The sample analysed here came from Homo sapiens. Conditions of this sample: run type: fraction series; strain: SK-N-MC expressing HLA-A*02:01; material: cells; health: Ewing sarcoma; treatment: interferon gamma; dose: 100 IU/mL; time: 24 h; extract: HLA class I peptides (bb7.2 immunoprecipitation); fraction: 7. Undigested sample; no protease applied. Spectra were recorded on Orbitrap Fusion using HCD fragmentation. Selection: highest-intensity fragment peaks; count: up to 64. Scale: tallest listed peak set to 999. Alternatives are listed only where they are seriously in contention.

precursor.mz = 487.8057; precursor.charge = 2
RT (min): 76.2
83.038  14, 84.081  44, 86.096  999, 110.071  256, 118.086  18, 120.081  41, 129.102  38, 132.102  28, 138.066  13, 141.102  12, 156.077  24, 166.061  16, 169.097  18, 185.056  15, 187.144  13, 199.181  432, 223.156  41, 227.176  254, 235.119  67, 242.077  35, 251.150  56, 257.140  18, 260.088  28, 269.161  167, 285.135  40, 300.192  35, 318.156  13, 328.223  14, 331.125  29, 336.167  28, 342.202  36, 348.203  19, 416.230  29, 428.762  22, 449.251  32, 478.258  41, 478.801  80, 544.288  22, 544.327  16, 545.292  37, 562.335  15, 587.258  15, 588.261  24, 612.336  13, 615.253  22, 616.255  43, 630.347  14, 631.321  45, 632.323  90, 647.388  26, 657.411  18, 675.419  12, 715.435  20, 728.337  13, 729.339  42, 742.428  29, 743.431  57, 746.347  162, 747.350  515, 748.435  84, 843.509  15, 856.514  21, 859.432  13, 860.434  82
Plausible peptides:
#1 ILTPHIPAL | secure, 99%
Modifications: none; Chemical formula: C47H79N11O11; Error: +0.8 ppm; Matched intensity: 57%; Cleavages seen: 5 of 8; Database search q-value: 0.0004; Protein: Dickkopf-related protein 2 (DKK2, Q9UBU2); Position in protein: 134-142; Order not fixed by the main ion series: P4-H5, P7-A8
Peak annotations:
- immonium L/I, 86.10
- immonium H, 110.07
- y1, 132.10
- internal PA-CO, 141.10
- internal PA, 169.10
- a2, 199.18
- internal HI-CO, 223.16
- b2, 227.18
- internal PH, 235.12
- internal HI, 251.15
- y3, 300.19
- internal TPH-H2O, 318.16
- b3, 328.22
- internal TPH, 336.17
- internal PHI, 348.20
- internal LTPH, 449.25
- parent-H2O^2, 478.80
- b5-H2O, 544.33
- b5, 562.34
- y6, 647.39
- b6-H2O, 657.41
- b6, 675.42
- y7, 748.44
- b8, 843.51